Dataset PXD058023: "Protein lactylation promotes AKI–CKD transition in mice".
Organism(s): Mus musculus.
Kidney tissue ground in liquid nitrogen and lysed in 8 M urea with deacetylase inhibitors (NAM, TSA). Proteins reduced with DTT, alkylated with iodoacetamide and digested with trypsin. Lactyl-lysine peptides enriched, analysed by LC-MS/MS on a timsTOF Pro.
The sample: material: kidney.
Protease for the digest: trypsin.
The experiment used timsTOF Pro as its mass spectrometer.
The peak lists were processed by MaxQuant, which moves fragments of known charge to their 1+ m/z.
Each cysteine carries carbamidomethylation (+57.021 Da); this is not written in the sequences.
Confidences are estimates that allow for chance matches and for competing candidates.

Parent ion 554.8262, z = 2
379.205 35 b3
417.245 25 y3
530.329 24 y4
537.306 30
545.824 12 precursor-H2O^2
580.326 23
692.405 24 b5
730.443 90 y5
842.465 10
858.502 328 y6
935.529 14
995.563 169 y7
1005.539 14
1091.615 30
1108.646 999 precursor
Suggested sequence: LHQK(lac)LLER
ID confidence: 0.75
Close rivals: anything else, probability 0.25
Measured neutral mass: 1107.638 Da